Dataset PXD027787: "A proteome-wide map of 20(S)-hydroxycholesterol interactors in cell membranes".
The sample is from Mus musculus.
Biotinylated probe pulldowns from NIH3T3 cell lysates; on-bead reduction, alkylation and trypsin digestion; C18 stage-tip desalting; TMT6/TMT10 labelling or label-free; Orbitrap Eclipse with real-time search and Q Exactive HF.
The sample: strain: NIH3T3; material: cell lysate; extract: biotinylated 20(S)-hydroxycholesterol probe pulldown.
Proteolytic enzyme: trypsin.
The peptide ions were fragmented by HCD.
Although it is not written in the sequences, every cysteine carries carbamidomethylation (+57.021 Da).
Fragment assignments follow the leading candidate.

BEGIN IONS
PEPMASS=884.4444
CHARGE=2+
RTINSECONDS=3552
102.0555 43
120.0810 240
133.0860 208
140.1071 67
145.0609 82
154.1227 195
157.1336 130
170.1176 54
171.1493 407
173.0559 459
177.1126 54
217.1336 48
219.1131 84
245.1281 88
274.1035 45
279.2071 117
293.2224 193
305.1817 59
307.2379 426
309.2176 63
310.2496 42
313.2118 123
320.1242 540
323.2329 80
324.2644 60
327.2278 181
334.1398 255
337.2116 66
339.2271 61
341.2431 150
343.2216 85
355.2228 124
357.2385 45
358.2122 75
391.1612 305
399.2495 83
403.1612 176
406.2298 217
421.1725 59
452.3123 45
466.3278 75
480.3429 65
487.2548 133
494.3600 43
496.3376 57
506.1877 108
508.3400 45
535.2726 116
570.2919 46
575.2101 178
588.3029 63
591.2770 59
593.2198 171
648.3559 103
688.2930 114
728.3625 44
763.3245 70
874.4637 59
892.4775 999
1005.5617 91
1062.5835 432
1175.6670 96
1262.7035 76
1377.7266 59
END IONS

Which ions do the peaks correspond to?
- y3 +SAK, 305.1817
- y4 +T, 406.2298
- y5 +E, 535.2726
- y6 +L, 648.3559
- y8 +PF, 892.4775
- y9 +I, 1005.5617
- y10 +G, 1062.5835
- y11 +L, 1175.6670
- y12 +S, 1262.7035
- y13 +D, 1377.7266
- b1 +[Carbamyl]-E, 173.0559
- b2 +F, 320.1242
- b3 +A, 391.1612
- b4 +D, 506.1877
- b5 +S, 593.2198
- b7 +LG, 763.3245
- y8-H2O, 874.4637
- b5-H2O, 575.2101
- b6-H2O, 688.2930
- a1, 145.0609
- int PF-CO, 217.1336
- int FA, 219.1131
- int PF, 245.1281
- int ADS, 274.1035
- int FAD, 334.1398
- int IPF, 358.2122
- int FADS, 421.1725
- int PFLE, 487.2548
- int PFLET, 588.3029
- imm(E), 102.0555
- imm(F), 120.0810

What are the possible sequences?
- [Carbamyl]-EFADSLGIPFLETSAK (confidence 90%)

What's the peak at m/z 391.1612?
The peak at m/z 391.1612 is b3: the first 3 residues (EFA), charge 1+.

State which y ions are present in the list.
y3, y4, y5, y6, y8, y9, y10, y11, y12 and y13.